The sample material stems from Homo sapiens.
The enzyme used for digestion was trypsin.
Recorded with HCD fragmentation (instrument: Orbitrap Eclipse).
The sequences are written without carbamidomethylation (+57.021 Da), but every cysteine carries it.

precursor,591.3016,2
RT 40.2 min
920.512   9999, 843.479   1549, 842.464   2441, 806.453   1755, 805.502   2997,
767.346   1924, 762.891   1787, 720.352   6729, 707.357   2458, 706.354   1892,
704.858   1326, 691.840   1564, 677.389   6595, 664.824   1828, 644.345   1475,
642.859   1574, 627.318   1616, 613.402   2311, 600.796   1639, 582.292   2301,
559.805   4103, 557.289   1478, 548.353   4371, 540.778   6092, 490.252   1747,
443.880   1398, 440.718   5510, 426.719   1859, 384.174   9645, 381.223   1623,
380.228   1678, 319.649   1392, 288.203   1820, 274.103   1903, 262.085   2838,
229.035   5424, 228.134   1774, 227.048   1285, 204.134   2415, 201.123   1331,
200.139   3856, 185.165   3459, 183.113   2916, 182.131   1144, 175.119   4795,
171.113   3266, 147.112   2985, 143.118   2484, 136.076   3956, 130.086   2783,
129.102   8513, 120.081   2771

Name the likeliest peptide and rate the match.
TCDKEFIIR (very strong, 99%)

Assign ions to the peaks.
120.081 (F immonium), 175.119 (y1), 262.085 (b2), 288.203 (y2), 540.778 (y8++), 548.353 (y4), 582.292 (parent-H2O++), 677.389 (y5), 920.512 (y7)

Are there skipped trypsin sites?
n = 1; after K4.

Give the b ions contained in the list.
b2.

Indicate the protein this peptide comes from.
Ras-specific guanine nucleotide-releasing factor 2 (RASGRF2, O14827), residues 903 to 911.